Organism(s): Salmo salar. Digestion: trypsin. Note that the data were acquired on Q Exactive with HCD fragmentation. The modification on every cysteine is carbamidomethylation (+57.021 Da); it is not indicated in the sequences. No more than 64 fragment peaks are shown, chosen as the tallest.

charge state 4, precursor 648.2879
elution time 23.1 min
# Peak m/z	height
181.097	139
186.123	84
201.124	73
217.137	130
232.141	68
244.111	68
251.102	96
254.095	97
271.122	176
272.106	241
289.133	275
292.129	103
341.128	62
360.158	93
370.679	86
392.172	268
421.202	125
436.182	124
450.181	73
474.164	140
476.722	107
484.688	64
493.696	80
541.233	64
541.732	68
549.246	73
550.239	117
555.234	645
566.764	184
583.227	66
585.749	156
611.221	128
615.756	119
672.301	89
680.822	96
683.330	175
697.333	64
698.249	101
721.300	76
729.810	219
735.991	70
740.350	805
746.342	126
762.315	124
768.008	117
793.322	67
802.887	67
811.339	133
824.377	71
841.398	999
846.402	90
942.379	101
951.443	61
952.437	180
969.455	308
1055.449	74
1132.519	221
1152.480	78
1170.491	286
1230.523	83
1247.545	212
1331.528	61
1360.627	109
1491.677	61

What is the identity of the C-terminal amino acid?
Arginine (R).

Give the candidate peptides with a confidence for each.
- KCPTCDHSLMLDYQTGKYCGR [very high, 99%]

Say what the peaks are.
232.141: y2 +GR, 392.172: y3 +C, 555.234: y4 +Y, 683.330: y5 +K, 740.350: y6 +G, 370.679: y6++, 841.398: y7 +T, 421.202: y7++, 969.455: y8 +Q, 1132.519: y9 +Y, 566.764: y9++, 1247.545: y10 +D, 1360.627: y11 +L, 680.822: y11++, 1491.677: y12 +M, 746.342: y12++, 802.887: y13++ +L, 846.402: y14++ +S, 768.008: y19+++, 289.133: b2 +KC, 450.181: b7++, 493.696: b8++ +S, 550.239: b9++ +L, 1230.523: b10 +M, 615.756: b10++, 672.301: b11++ +L, 729.810: b12++ +D, 811.339: b13++ +Y, 541.233: b13+++, 824.377: y7-NH3, 951.443: y8-H2O, 952.437: y8-NH3, 476.722: y8-NH3++, 271.122: b2-H2O, 272.106: b2-NH3, 484.688: b8-H2O++, 541.732: b9-NH3++, 721.300: b12-NH3++, 186.123: internal GK, 201.124: internal SL, 292.129: internal YQ, 360.158: internal MLD, 474.164: internal PTCD, 611.221: internal PTCDH

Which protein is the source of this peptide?
LOW QUALITY PROTEIN: IgGFc-binding protein (LOC106577653, A0ABM3ECK6), residues 1142 to 1162; the same sequence is also encoded elsewhere (other genes: 2).

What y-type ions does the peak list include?
y2, y3, y4, y5, y6, y7, y8, y9, y10, y11, y12, y13, y14 and y19.

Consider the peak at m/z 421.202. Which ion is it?
m/z 421.202 is y7++: the last 7 residues (TGKYCGR), charge 2+.